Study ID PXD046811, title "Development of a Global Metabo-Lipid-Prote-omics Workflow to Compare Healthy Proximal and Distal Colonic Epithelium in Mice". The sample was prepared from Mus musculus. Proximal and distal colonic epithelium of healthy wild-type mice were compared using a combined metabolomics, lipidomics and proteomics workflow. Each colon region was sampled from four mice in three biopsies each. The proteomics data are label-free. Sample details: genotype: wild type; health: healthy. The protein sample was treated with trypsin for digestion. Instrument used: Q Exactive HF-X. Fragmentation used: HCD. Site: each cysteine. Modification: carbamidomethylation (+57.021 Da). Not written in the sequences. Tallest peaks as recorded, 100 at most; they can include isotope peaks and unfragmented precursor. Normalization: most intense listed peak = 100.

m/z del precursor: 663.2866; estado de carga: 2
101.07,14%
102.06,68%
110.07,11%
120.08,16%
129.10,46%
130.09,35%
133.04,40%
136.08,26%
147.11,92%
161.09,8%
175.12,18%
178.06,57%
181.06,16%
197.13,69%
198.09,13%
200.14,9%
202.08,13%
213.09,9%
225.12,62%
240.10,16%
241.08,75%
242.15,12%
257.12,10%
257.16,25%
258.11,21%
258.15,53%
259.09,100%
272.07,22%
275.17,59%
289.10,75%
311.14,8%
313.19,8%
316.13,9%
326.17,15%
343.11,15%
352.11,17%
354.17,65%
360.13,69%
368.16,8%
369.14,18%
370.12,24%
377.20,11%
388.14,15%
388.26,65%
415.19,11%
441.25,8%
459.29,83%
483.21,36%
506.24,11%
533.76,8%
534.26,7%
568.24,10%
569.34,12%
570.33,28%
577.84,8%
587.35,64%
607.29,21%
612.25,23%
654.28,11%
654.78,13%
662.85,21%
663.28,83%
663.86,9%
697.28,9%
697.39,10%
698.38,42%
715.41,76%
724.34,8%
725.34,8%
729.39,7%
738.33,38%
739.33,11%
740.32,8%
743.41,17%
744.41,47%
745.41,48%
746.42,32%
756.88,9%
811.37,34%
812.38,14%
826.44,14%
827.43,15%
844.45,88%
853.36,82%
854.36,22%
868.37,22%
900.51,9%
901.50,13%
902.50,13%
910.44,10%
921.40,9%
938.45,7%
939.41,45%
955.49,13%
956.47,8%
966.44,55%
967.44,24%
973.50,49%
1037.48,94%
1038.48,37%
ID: CQALDMTEMAR, 99%
Mods: only the fixed ones
Molecular formula: C51H88N16O19S3
Matched intensity: 29%
Bond coverage: 8 of 10
Taxon: Mus musculus
Stretches of unproven order: C1-Q2, M9-A10
Ions assigned: 101.07 -> imm. Q, 102.06 -> imm. E, 133.04 -> a1, 175.12 -> y1, 272.07 -> b2-NH3, 289.10 -> b2, 313.19 -> int(QAL), 343.11 -> b3-NH3, 360.13 -> b3, 377.20 -> y3, 506.24 -> y4, 607.29 -> y5, 654.28 -> precursor-H2O 2+, 654.78 -> precursor-NH3 2+, 663.28 -> precursor 2+, 738.33 -> y6, 739.33 -> y6 13C, 853.36 -> y7, 854.36 -> y7 13C, 966.44 -> y8, 967.44 -> y8 13C, 1037.48 -> y9, 1038.48 -> y9 13C